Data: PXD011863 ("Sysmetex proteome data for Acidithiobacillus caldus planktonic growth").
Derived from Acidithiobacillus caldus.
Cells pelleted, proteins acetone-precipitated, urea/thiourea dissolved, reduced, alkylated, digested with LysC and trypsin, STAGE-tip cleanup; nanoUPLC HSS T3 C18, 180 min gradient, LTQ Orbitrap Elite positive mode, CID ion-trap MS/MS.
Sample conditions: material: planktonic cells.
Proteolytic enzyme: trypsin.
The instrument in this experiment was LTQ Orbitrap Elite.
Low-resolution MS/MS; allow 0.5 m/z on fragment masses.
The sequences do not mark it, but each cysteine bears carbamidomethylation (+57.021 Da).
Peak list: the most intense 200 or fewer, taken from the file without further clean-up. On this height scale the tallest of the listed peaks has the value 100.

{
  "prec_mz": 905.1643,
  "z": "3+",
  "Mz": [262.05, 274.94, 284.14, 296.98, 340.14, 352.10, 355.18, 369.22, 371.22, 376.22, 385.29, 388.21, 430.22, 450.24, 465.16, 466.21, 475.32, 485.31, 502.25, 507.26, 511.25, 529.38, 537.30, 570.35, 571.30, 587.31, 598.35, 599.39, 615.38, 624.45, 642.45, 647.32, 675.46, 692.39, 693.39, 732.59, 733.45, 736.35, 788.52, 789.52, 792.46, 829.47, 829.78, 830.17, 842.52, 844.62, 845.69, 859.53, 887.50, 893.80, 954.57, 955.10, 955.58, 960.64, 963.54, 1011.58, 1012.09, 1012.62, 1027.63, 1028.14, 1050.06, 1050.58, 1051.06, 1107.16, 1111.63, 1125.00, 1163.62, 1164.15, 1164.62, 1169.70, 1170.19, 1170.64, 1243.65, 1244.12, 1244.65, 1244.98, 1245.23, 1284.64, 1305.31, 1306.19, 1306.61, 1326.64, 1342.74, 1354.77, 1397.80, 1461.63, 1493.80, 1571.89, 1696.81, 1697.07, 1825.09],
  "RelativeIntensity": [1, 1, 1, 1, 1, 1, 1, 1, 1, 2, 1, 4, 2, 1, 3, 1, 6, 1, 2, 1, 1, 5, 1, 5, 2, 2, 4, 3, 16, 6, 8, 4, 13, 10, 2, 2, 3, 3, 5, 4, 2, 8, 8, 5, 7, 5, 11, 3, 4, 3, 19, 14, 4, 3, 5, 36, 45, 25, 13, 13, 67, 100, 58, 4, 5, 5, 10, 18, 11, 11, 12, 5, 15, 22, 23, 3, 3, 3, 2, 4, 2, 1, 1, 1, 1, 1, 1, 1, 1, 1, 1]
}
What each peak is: 376.22 [y3], 475.32 [y4], 675.46 [y6], 788.52 [y7], 859.53 [y8], 960.64 [y9], 529.38 [b6], 642.45 [b7], 1243.65 [b13], 1342.74 [b14], 792.46 [b17(2+)], 963.54 [b21(2+)], 1169.70 [b25(2+)], 570.35 [y5-H2O], 1027.63 [y21-H2O(2+)], 624.45 [b7-H2O], 954.57 [b21-H2O(2+)], 571.30 [y5-H2O 13C]
Top hit: AGTSLVIPSDMGNVGALVATALSIVQTK - high
Modified residues: none
Elemental formula: C118H205N31O39S
Precursor error: -0.8 ppm
Bonds covered: 11 of 27
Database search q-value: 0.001
Neutral mass: 2712.471 Da